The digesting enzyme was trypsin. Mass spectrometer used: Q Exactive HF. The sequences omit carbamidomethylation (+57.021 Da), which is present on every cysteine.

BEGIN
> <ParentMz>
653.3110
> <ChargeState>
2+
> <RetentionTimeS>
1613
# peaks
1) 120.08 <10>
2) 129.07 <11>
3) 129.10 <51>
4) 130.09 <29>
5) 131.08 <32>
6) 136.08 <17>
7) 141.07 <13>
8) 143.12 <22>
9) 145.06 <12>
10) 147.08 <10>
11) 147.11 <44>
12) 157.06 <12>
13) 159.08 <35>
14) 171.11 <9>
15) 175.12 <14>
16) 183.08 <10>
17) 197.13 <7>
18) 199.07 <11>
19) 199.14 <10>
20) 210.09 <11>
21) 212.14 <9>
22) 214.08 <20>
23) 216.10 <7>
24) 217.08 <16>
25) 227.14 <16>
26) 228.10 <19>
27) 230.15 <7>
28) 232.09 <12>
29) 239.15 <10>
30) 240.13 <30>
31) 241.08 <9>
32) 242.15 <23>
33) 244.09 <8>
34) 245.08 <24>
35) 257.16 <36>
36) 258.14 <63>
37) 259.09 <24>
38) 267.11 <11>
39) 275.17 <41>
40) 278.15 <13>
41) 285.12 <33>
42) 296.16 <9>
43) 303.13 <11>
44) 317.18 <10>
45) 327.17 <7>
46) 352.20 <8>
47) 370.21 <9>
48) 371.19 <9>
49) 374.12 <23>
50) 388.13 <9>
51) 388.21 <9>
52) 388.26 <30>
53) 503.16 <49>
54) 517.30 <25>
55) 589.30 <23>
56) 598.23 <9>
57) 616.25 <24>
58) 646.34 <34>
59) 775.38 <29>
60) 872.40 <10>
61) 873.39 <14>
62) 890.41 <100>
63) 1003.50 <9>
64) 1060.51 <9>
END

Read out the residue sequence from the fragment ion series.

The precursor has m/z 653.3110 and charge 2+, which gives a neutral mass of 1304.607 Da.

In the y series, reading runs from the C-terminus and begins at water plus a proton (19.018):
y1 147.11: +128.09 = K
y2 275.17: +128.06 = Q
y4 517.30: +242.13 = a gap, perhaps E + L/I, or K + N
y5 646.34: +129.04 = E
y6 775.38: +129.04 = E
y7 890.41: +115.03 = a gap consistent with D
y8 1003.50: +113.09 = L/I
y9 1060.51: +57.01 = G
Remaining mass between the last y ion and MH+: 245.10 = an unread stretch

b-ion ladder, read starting at the N-terminus, from a single proton (1.007):
b2 159.08: +158.07 = a gap, perhaps A + S, or G + T
b4 303.13: +144.05 = a gap, perhaps G + S

b 159.08 plus y 1060.51 differs from the neutral mass plus two protons by 87.03 = S

So far the sequence reads <gap 158.07>SGL<gap 115.03>EE<gap 242.13>QK, with masses in place of the unread parts. Read L as L or I.

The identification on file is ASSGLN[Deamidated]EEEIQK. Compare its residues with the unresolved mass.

Gap 158.07 -> AS (158.069)
Gap 115.03 -> N[Deamidated] (115.027)
Gap 242.13 -> EI (242.127)
The whole peptide comes to 1304.610 Da, against 1304.607 measured.

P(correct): 99%
Interpreted peaks: y1-H2O (129.10), y1-NH3 (130.09), a2 (131.08), b2-H2O (141.07), internal GL-CO (143.12), internal SG (145.06), y1 (147.11), b2 (159.08), internal GL (171.11), internal SSG-H2O (214.08), internal N[Deamidated]E-CO (217.08), b3-H2O (228.10), internal SSG (232.09), internal EE-H2O (241.08), internal IQ (242.15), internal N[Deamidated]E (245.08), y2-H2O (257.16), y2-NH3 (258.14), internal EE (259.09), y2 (275.17), b4-H2O (285.12), b4 (303.13), internal EIQ (371.19), internal N[Deamidated]EE (374.12), internal EEE (388.13), internal N[Deamidated]EEE (503.16), y4 (517.30), y5 (646.34), y6 (775.38), y7-H2O (872.40), y7-NH3 (873.39), y7 (890.41), y8 (1003.50), y9 (1060.51)